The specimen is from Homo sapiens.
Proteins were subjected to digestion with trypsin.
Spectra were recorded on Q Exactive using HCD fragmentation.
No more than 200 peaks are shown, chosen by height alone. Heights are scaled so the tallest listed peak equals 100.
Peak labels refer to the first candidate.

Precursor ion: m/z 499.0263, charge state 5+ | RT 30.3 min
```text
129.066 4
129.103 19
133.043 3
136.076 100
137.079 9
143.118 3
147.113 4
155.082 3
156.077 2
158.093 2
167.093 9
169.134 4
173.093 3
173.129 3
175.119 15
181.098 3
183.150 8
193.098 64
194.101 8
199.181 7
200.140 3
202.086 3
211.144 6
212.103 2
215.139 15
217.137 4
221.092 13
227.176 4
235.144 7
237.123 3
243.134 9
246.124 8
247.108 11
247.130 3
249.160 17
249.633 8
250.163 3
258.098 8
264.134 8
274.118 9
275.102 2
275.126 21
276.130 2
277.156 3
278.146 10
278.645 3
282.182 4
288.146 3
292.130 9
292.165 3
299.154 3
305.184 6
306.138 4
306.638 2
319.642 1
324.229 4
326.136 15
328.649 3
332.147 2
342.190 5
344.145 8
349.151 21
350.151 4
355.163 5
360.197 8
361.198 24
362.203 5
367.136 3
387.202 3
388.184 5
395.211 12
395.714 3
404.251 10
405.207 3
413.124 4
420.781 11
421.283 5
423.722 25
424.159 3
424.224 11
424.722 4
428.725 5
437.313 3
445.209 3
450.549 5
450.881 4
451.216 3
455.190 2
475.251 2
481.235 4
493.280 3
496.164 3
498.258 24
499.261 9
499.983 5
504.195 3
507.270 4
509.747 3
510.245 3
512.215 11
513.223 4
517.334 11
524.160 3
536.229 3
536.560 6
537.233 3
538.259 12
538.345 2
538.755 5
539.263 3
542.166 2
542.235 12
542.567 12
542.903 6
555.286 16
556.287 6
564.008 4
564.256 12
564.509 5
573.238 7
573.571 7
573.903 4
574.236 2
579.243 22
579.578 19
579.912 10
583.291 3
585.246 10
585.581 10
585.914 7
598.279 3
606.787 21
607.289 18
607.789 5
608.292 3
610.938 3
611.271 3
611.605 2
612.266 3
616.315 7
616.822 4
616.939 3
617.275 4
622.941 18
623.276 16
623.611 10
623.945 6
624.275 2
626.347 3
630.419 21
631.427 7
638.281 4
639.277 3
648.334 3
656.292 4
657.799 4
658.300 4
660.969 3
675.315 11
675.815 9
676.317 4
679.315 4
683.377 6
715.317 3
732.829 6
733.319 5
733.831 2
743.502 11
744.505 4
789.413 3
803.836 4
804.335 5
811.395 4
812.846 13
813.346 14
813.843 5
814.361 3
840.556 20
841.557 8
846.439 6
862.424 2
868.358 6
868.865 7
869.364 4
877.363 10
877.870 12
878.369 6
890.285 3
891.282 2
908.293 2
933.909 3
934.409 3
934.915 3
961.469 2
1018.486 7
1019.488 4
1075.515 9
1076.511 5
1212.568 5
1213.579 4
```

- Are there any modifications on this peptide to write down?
  Yes, the peptide has carbamidomethylation on C8 and carbamidomethylation on H17.

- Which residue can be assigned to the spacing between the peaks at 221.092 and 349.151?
  The gap amounts to 128.059; the matching residue is glutamine (Q) at residue mass 128.059.

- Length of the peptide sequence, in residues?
  Its length is 19 residues.

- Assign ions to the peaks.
  136.076: imm. Y
193.098: a2
423.722: y5++
361.198: y2
349.151: b3
606.787: y9++
275.126: int(HH)
622.941: y14+++
607.289: y9++ 13C
249.160: int(YI-CO)
623.276: y14+++ 13C
555.286: y3
215.139: int(LE-CO)
175.119: y1
813.346: y12++ 13C
221.092: b2
812.846: y12++
538.259: y8++
542.235: y12+++
542.567: y12+++ 13C
877.870: y13++ 13C
512.215: b4
424.224: y5++ 13C
675.315: y10++
585.581: y13+++ 13C
278.146: y3++
623.611: y14+++ 13C2
585.246: y13+++
877.363: y13++
675.815: y10++ 13C
243.134: int(LE)
137.079: imm. Y 13C
1075.515: y8
292.130: int(YQ)
194.101: a2 13C
264.134: int(YQ-CO)
1018.486: y7
199.181: int(IL-CO)
585.914: y13+++ 13C2
868.865: y13-H2O++ 13C
556.287: y3 13C
868.358: y13-H2O++
732.829: y11++
846.439: y5
878.369: y13++ 13C2
623.945: y14+++ 13C3
683.377: y4
542.903: y12+++ 13C2
450.549: y10+++
1076.511: y8 13C
804.335: y12-NH3++
813.843: y12++ 13C2
342.190: y4++
1212.568: y9
607.789: y9++ 13C2
362.203: y2 13C
350.151: b3 13C
413.124: int(C(+57.02)DH)
450.881: y10+++ 13C
1019.488: y7 13C
676.317: y10++ 13C2
869.364: y13-H2O++ 13C2
1213.579: y9 13C
803.836: y12-H2O++
424.722: y5++ 13C2
227.176: int(IL)
481.235: y6++
247.130: int(HH-CO)
509.747: y7++
934.915: y14++ 13C2
510.245: y7++ 13C
933.909: y14++
598.279: y9-NH3++
608.292: y9++ 13C3
367.136: int(HGGD)
292.165: int(YK)
451.216: y10+++ 13C2
934.409: y14++ 13C
250.163: int(YI-CO) 13C
277.156: int(YI)
133.043: imm. C(cam)
961.469: y6
158.093: y1-NH3
455.190: int(YQY)
542.166: int(EC(+57.02)DH)
276.130: int(HH) 13C
332.147: int(HHG)

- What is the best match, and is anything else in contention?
  GYQYILEC(+57.02)DHHGGDYKH(+57.02)WR (confidence 0.90)

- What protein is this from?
  Beta-crystallin A3 (CRYBA1, P05813), residues 178 to 196.

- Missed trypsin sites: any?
  1: after K16.